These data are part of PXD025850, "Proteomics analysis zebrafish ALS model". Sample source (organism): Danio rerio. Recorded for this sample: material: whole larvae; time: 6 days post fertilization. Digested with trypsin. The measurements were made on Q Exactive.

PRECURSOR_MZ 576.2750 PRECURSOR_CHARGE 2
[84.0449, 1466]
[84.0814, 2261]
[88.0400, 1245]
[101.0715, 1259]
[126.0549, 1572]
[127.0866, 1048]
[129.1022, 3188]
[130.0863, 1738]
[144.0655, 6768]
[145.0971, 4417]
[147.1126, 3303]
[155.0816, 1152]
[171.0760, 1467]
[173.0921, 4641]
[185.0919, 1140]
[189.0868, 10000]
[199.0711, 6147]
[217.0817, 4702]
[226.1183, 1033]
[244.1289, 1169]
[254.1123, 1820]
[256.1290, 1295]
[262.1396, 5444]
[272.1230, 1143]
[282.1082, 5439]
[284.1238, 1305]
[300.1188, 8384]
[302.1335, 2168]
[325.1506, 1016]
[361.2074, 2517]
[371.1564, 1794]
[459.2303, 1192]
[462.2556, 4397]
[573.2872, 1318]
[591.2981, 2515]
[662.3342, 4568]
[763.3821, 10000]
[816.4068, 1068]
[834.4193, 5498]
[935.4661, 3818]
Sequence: DTTATAETVDK
Probability correct: 99%
PTMs: none
Chemical formula: C46H78N12O22
Calculated monoisotopic mass: 1150.5354 Da
Precursor error: +0.1 ppm
Explained intensity: 80%
Cleavages seen: 9 of 10
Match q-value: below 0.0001
From protein: Very long-chain specific acyl-CoA dehydrogenase, mitochondrial (acadvl, A0AB32TU96)
Location: 58-68
Identified fragments: 84.04 (E-H2O immonium), 84.08 (K-NH3 immonium), 88.04 (a(1)), 129.10 (y(1)-H2O), 130.09 (y(1)-NH3), 145.10 (internal TA-CO), 147.11 (y(1)), 155.08 (internal TA-H2O), 173.09 (internal TA), 189.09 (a(2)), 199.07 (b(2)-H2O), 217.08 (b(2)), 244.13 (y(2)-H2O), 262.14 (y(2)), 284.12 (internal TAE-H2O), 300.12 (b(3)-H2O), 302.13 (internal TAE), 361.21 (y(3)), 371.16 (b(4)-H2O), 459.23 (y(9)-H2O^2), 462.26 (y(4)), 573.29 (y(5)-H2O), 591.30 (y(5)), 662.33 (y(6)), 763.38 (y(7)), 816.41 (y(8)-H2O), 834.42 (y(8)), 935.47 (y(9))